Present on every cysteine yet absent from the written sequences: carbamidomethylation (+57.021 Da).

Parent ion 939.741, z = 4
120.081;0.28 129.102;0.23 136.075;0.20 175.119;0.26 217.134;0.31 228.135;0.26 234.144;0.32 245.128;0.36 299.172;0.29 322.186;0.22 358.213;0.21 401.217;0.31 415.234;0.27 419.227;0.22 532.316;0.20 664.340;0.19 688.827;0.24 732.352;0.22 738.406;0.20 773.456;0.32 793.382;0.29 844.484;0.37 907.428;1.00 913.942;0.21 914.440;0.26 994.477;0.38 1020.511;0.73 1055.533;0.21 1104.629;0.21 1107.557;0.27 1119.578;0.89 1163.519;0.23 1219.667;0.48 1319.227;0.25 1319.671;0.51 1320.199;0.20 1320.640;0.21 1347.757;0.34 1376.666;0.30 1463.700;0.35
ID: AHLNDLENIVPFLGIGLLYSLSGPDLSTALM(+31.99)HFR (confidence 35%)
Measured neutral mass: 3754.935 Da
Fragment matches:
120.081: immonium F
136.075: immonium Y
175.119: y1
217.134: int PF-CO
228.135: int LN
245.128: int PF
322.186: b3
358.213: int PFL
415.234: int PFLG
664.340: b6
688.827: y12^2+
732.352: y13^2+
793.382: b7
907.428: b8
913.942: y16^2+
914.440: y16^2+ 13C
994.477: y8
1020.511: b9
1055.533: y19^2+
1107.557: y9
1119.578: b10
1376.666: y12
1463.700: y13

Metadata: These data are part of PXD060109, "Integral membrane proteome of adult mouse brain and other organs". In terms of species, the sample is from Mus musculus. Sample conditions: genotype: wild type; material: lung; extract: integral membrane fraction (carbonate-extracted); time: adult. The proteins underwent trypsin digestion.